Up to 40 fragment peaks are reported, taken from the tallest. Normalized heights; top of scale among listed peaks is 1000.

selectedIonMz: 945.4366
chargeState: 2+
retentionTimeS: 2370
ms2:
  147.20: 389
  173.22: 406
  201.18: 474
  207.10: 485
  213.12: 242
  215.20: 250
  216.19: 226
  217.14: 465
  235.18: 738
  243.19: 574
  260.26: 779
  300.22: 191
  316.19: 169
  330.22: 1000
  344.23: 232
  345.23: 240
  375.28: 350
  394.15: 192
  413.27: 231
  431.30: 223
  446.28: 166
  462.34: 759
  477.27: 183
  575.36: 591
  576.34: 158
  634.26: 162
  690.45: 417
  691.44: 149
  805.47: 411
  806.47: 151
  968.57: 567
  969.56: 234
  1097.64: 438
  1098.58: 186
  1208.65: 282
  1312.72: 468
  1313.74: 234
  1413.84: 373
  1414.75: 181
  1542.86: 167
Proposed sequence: FSLETSQEYDDLSDLK
P(correct): 99%
Monoisotopic mass: 1888.8578 Da; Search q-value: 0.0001; From protein: Membrane-associated progesterone receptor component 1 (413164, A0A7M7R8M4); Location: 130-145; Organism: Apis mellifera
Interpreted peaks:
147.20: y(1)
207.10: a(2)
217.14: b(2)-H2O
235.18: b(2)
260.26: y(2)
330.22: b(3)-H2O
375.28: y(3)
462.34: y(4)
477.27: b(4)
575.36: y(5)
576.34: y(5) iso1
690.45: y(6)
691.44: y(6) iso1
805.47: y(7)
806.47: y(7) iso1
968.57: y(8)
969.56: y(8) iso1
1097.64: y(9)
1098.58: y(9) iso1
1208.65: y(10)-NH3
1312.72: y(11)
1313.74: y(11) iso1
1413.84: y(12)
1414.75: y(12) iso1
1542.86: y(13)

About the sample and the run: Species: Apis mellifera. Experimental condition: material: hemocytes; extract: cell-surface tryptic shaving peptides. Digestion was done with trypsin. Mass spectrometer: Orbitrap Exploris 240. Fragmentation method: HCD. Fragment masses are of low resolution, good to about 0.5 m/z.